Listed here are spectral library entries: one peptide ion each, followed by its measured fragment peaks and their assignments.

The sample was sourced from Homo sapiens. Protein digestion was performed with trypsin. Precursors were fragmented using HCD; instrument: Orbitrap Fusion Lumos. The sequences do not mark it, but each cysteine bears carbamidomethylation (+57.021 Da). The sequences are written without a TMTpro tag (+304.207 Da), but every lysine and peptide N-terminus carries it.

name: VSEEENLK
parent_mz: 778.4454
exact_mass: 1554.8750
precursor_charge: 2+
mass_to_charge: [178.4091,230.1700,233.1801,305.2144,376.2882,388.2881,404.2832,451.3203,491.3151,564.4042,620.3578,678.4474,746.8890,749.4007,769.4404,807.4895,878.4427,936.5327,992.4843,1065.5742,1077.5736,1105.5682,1123.5787,1152.6058,1251.6744,1323.7096,1326.7183,1331.6338,1337.6522,1377.7279,1380.7407,1381.7361,1382.7412,1383.7446,1393.7557,1394.7473,1395.7444,1398.7550,1399.7581,1400.7632]
intensity: [100,22,11,18,17,6,48,47,8,18,17,24,35,20,16,15,26,16,39,6,10,30,8,42,16,9,19,8,8,12,7,8,10,10,17,68,80,40,57,83]
annotation: [null,null,null,"intact tag","a1",null,"b1","y1","b2","y2","b3","y3",null,"b4","p-18^2","y4","b5","y5","b6","y6","a7","b7",null,"y7",null,null,null,null,null,null,null,null,null,null,null,null,null,null,null,null]
Match confidence: 99%

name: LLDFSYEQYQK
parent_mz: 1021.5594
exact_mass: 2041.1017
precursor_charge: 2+
mass_to_charge: [178.4042,178.4109,230.1697,233.1797,305.2138,388.2872,390.3030,418.2980,451.3194,531.3820,579.3779,646.4089,742.4410,765.4820,793.4769,853.4733,870.4989,880.5087,999.5425,1013.0472,1025.5625,1043.5712,1162.6034,1172.6132,1249.6371,1300.6730,1396.7039,1435.7393,1463.7340,1511.7308,1591.7952,1624.8147,1737.8977,1812.9445,1879.9930,1880.9742,1881.9720,1884.9847,1885.9857,1886.9877]
intensity: [50,100,25,8,29,12,24,63,57,23,33,71,37,8,22,8,25,24,21,12,8,14,12,40,22,38,31,8,18,17,17,19,8,9,8,24,39,25,33,45]
annotation: [null,null,null,null,"intact tag",null,"a1","b1","y1","b2","y2","b3","y3","a4","b4","y4-17","y4","b5","y5","p-17^2","b6-18","b6","y6","b7","y7","b8","y8","a9","b9","y9","b10","y10",null,null,null,null,null,null,null,null]
Match confidence: 99%

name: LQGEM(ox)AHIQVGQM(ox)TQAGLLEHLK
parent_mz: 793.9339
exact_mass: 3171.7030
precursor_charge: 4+
mass_to_charge: [110.0713,178.4097,351.2352,418.2988,451.3203,498.2837,512.2810,530.2829,544.2803,564.4045,586.8245,600.8221,632.8524,664.8516,701.4633,714.3858,732.4213,742.8967,761.9343,762.1851,762.4352,777.9339,778.1846,778.4351,806.9260,830.5057,841.4810,873.4807,880.4476,886.4954,923.5153,943.5898,946.5338,950.4941,978.5312,1027.0267,1059.0253,1059.5287,1113.6945,1184.7321]
intensity: [50,93,44,16,100,15,28,53,56,79,19,25,27,44,66,33,17,14,13,30,29,29,73,64,24,39,18,19,14,24,16,30,13,35,14,18,13,20,25,18]
annotation: ["imm. H",null,"y3^2","b1","y1",null,null,null,"b7^2","y2",null,"b8^2",null,"b9^2","y3","b10^2","b4","b11^2",null,null,null,"p-64^4","p-64^4 M+1","p-64^4 M+2","b12^2","y4","y13-64^2","y13^2","b13^2","b6-64",null,"y5",null,"b6","y15-17^2",null,"b17^2","b17^2 M+1","y7","y8"]
Match confidence: 99%